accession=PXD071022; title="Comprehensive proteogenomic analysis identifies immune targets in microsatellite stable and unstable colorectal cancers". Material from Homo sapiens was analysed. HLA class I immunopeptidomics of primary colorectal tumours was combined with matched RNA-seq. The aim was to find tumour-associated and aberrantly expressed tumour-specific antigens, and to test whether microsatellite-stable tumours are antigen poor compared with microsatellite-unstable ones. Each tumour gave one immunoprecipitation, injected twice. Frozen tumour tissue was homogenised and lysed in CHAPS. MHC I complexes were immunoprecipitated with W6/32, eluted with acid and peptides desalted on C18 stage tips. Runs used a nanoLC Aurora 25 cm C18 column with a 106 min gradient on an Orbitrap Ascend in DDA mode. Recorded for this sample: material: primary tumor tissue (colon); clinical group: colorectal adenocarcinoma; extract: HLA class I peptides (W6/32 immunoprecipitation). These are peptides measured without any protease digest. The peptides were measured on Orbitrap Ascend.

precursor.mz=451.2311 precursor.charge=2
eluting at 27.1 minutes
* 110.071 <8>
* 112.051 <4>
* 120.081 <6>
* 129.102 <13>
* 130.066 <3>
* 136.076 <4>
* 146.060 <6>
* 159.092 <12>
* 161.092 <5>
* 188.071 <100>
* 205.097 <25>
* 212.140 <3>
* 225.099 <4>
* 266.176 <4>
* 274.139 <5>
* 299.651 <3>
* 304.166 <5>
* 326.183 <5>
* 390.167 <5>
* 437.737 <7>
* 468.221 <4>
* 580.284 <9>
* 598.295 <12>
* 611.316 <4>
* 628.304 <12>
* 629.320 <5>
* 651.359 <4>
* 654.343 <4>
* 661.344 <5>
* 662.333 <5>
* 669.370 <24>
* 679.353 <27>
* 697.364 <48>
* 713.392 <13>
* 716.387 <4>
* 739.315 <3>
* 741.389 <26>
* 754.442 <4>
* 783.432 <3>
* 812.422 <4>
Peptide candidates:
  KTHSGSVW	90%
Mods: none; Monoisotopic mass: 900.4454 Da; Share of listed intensity explained: 39%; Backbone bonds with an ion: 2 of 7; Protein's organism: Homo sapiens; Measured neutral mass: 900.448 Da; Order not shown by the fragments: K1-S6
Peak assignments: 697.364 is b7, 679.353 is b7-H2O, 205.097 is y1, 669.370 is a7, 159.092 is imm W, 598.295 is b6, 580.284 is b6-H2O, 110.071 is imm H, 304.166 is y2, 299.651 is b6++, 212.140 is b2-H2O